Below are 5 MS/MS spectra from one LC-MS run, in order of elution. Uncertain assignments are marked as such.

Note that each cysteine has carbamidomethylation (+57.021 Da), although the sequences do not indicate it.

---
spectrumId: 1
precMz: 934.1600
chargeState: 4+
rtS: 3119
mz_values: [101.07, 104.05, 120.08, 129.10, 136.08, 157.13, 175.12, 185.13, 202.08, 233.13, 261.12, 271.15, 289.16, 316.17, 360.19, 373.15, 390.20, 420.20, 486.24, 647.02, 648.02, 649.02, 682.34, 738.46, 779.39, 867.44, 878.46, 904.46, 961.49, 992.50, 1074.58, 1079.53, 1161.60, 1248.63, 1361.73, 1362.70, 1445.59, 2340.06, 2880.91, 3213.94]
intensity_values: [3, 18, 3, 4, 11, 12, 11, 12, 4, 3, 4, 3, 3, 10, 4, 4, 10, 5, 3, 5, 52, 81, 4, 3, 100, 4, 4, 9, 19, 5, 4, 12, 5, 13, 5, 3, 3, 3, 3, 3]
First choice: AIMMASQSLMCGHQDVMVAGGMESMSNVPYVMNR isolated at M+1
Confidence: 45%
Lower-ranked matches: AIMMASQ[+0.9840]SLMCGHQDVMVAGGMESMSNVPYVMNR (prob. 25%); AIMMASQSLMCGHQ[+0.9840]DVMVAGGMESMSNVPYVMNR (prob. 25%)
From protein: Acetyl-CoA acetyltransferase, mitochondrial (ACAT1, P24752)
Explained peaks (best match): 175.12 [y1+], 289.16 [y2+], 420.20 [y3+], 682.34 [y5+], 779.39 [y6+], 390.20 [y6++], 878.46 [y7+], 992.50 [y8+], 1079.53 [y9+], 185.13 [b2+], 316.17 [b3+], 157.13 [a2+], 202.08 [int(SN)], 233.13 [int(PY-CO)], 261.12 [int(PY)], 360.19 [int(VPY)], 101.07 [immonium Q], 104.05 [immonium M], 136.08 [immonium Y]

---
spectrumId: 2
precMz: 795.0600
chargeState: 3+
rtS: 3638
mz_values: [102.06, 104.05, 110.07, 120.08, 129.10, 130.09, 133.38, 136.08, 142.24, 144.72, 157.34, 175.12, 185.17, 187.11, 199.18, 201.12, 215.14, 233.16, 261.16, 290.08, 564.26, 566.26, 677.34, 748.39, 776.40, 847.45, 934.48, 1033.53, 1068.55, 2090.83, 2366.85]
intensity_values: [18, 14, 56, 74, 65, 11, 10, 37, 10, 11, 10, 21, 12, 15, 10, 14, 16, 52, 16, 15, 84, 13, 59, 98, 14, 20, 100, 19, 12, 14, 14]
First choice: FIECIIAEQNMVSVALGCATR isolated at M+1
Confidence: 90%
Lower-ranked matches: none close
Bonds covered: 9 of 20 | From protein: Transketolase-like protein 2 (TKTL2, Q9H0I9)
Explained peaks: 175.12 [y1+], 564.26 [y5+], 677.34 [y6+], 748.39 [y7+], 934.48 [y9+], 1033.53 [y10+], 261.16 [b2+], 776.40 [b6+], 847.45 [b7+], 233.16 [a2+], 187.11 [int(VS)], 290.08 [int(EC)], 102.06 [immonium E], 104.05 [immonium M], 120.08 [immonium F]

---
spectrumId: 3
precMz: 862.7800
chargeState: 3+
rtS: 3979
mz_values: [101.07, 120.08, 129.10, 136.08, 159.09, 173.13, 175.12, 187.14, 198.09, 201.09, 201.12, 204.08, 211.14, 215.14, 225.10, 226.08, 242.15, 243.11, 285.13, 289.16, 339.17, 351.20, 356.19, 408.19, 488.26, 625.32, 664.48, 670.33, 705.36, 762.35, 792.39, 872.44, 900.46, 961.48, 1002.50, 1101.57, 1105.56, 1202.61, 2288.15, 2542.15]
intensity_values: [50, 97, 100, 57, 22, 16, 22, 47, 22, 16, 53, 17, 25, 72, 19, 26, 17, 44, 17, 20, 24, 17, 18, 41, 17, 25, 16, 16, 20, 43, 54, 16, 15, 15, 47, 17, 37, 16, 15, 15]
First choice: QNLSIMIQDLDITVMVFHHFGK
Confidence: 90%
Lower-ranked matches: none close
Precursor error: +1.8 ppm | Bonds covered: 8 of 21 | From protein: Carnitine O-acetyltransferase (CRAT, P43155)
Explained peaks: 351.20 [y3+], 488.26 [y4+], 625.32 [y5+], 1002.50 [y8+], 1101.57 [y9+], 1202.61 [y10+], 243.11 [b2+], 356.19 [b3+], 129.10 [y1-H2O+], 225.10 [b2-H2O+], 226.08 [b2-NH3+], 339.17 [b3-NH3+], 670.33 [b6-NH3+], 101.07 [a1+], 120.08 [immonium F]

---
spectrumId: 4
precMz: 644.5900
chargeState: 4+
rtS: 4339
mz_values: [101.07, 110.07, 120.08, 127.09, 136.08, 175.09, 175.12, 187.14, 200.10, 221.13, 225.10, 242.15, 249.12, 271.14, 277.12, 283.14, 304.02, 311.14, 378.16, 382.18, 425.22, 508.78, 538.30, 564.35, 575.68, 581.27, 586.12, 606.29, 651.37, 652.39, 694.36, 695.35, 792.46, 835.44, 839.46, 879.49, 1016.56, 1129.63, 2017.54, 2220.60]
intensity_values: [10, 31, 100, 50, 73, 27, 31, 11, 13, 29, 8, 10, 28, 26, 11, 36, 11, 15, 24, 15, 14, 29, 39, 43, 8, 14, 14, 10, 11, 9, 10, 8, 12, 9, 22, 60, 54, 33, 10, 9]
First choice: FYAAQIVLTFEYLHSLDLIYR
Confidence: 90%
Lower-ranked matches: none close
Precursor error: -8.3 ppm | Bonds covered: 11 of 20
Explained peaks: 175.12 [y1+], 564.35 [y4+], 792.46 [y6+], 879.49 [y7+], 1016.56 [y8+], 508.78 [y8++], 1129.63 [y9+], 835.44 [y13++], 311.14 [b2+], 382.18 [b3+], 581.27 [b5+], 694.36 [b6+], 283.14 [a2+], 200.10 [int(AQ)], 221.13 [int(TF-CO)], 225.10 [int(HS)], 242.15 [int(QI)], 249.12 [int(TF)], 271.14 [int(AAQ)], 277.12 [int(FE)], 378.16 [int(TFE)], 101.07 [immonium Q], 110.07 [immonium H], 120.08 [immonium F], 136.08 [immonium Y]

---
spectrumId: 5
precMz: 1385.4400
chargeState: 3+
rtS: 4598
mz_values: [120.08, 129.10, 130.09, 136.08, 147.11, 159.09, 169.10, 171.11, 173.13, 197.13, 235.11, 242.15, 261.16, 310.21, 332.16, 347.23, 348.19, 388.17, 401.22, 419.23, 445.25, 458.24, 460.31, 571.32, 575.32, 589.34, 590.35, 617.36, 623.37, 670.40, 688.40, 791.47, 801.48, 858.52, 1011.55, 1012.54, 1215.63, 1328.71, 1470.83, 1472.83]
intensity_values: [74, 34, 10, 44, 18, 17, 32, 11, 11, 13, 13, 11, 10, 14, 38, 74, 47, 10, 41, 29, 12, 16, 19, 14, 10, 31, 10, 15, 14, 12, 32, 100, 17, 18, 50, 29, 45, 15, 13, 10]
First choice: SFIALGVIGLVALYLVFGYGASLLCNLIGFGYPAYISIK isolated at M+1
Confidence: 85%
Lower-ranked matches: something else (prob. 15%)
Bonds covered: 15 of 38 | From protein: Receptor expression-enhancing protein 5 (REEP5, Q00765)
Explained peaks: 147.11 [y1+], 347.23 [y3+], 460.31 [y4+], 623.37 [y5+], 791.47 [y7+], 1011.55 [y9+], 1215.63 [y11+], 1328.71 [y12+], 235.11 [b2+], 348.19 [b3+], 419.23 [b4+], 589.34 [b6+], 688.40 [b7+], 801.48 [b8+], 858.52 [b9+], 129.10 [y1-H2O+], 130.09 [y1-NH3+], 401.22 [b4-H2O+], 571.32 [b6-H2O+], 670.40 [b7-H2O+], 169.10 [int(PA)], 171.11 [int(LG)], 242.15 [int(ALG)], 261.16 [int(FI)], 332.16 [int(YPA)], 388.17 [int(LCN)], 445.25 [int(PAYI)], 120.08 [immonium F], 136.08 [immonium Y]

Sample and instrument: The sample under study is from Homo sapiens. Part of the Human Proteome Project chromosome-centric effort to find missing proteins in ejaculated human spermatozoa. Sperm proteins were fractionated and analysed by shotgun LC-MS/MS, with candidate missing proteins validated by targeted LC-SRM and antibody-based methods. Sample conditions: material: ejaculated spermatozoa. Protease: trypsin. Fragmentation was carried out by HCD.